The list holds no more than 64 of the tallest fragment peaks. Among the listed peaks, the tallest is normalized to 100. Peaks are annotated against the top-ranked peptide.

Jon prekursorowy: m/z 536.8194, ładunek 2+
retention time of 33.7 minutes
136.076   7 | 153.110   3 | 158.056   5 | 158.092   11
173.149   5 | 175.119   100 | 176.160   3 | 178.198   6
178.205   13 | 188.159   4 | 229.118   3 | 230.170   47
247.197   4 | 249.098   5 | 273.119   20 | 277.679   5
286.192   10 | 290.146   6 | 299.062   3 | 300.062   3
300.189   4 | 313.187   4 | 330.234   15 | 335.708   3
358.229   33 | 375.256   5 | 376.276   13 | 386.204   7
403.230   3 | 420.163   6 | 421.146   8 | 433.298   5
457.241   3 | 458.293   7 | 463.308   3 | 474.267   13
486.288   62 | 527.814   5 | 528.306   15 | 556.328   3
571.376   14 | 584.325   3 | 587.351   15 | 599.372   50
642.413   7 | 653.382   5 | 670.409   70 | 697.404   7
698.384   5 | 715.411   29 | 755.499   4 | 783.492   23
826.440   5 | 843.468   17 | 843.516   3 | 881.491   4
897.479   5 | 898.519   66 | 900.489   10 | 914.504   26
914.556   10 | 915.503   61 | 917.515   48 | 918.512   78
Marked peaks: 158.092 is y1-NH3, 175.119 is y1, 229.118 is int. LD, 230.170 is whole tag, 273.119 is y2-NH3, 290.146 is y2, 313.187 is int. QIA, 330.234 is a1, 358.229 is b1, 386.204 is y3-NH3, 403.230 is y3, 457.241 is y4-NH3, 458.293 is a2, 474.267 is y4, 486.288 is b2, 527.814 is precursor-H2O++, 528.306 is precursor-NH3++, 571.376 is a3, 587.351 is y5, 599.372 is b3, 642.413 is a4, 653.382 is b4-NH3, 670.409 is b4, 697.404 is y6-H2O, 698.384 is y6-NH3, 715.411 is y6, 755.499 is a5, 783.492 is b5, 881.491 is b6-NH3, 898.519 is b6
Proposed peptide: [TMT6plex]-QQIALDR [0.99]
PTMs: a TMT 6/10/11-plex tag on the N-terminus
Formula: C43[13C]4H82N13[15N]O14
Monoisotopic mass: 1071.6239 Da
Precursor mass error: +0.3 ppm
Explained intensity: 62%
Bonds covered: 6 of 6
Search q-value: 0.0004
Protein match: UBX domain-containing protein 4 (Ubxn4, Q8VCH8)
Protein's organism: Mus musculus
Neutral mass: 1071.624 Da
Stretches of unproven order: none

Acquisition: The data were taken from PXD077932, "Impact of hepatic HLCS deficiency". The sample analysed here came from Mus musculus. Digestion: trypsin. Note that the data were acquired on Orbitrap Fusion Lumos with HCD fragmentation.